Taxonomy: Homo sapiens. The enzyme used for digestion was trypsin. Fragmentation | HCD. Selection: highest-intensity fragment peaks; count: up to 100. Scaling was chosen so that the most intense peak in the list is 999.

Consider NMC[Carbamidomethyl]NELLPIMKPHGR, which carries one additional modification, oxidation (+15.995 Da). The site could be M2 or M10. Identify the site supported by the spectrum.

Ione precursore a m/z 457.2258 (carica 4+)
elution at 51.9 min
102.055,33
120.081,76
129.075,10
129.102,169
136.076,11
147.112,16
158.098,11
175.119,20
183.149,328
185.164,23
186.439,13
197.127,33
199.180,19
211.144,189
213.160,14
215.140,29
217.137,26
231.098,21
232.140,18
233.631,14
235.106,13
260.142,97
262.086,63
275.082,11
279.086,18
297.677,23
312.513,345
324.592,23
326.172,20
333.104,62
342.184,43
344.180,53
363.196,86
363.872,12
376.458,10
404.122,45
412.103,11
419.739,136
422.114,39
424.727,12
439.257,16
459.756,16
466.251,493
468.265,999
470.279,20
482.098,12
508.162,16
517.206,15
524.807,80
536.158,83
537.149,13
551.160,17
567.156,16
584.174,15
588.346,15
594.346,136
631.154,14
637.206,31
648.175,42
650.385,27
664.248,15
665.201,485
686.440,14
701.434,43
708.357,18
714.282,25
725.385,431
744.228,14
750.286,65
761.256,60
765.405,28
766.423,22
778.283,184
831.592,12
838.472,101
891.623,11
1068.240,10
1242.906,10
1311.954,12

The site of modification is M2; the peptide is NM[Oxidation]C[Carbamidomethyl]NELLPIMKPHGR. A fit to y8++ at 468.265, b5 at 665.201 and y6 at 725.385 is obtained with M2 and not with M10.

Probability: 0.99
Ions assigned:
  102.055 imm E
  175.119 y1
  183.149 internal LP-CO
  211.144 internal LP
  232.140 y2
  233.631 y4++
  260.142 internal MK
  262.086 b2
  275.082 internal C[Carbamidomethyl]N
  297.677 y5++
  312.513 y8+++
  342.184 internal PIM
  363.196 y6++
  404.122 internal C[Carbamidomethyl]NE
  419.739 y7++
  422.114 b3
  459.756 y8-NH3++
  466.251 y4
  468.265 y8++
  470.279 internal PIMK
  508.162 a4
  517.206 internal C[Carbamidomethyl]NEL
  524.807 y9++
  536.158 b4
  551.160 internal M[Oxidation]C[Carbamidomethyl]NE
  594.346 y5
  637.206 a5
  648.175 b5-NH3
  665.201 b5
  708.357 y6-NH3
  714.282 b6-CH4SO
  725.385 y6
  750.286 a6
  761.256 b6-NH3
  778.283 b6
  838.472 y7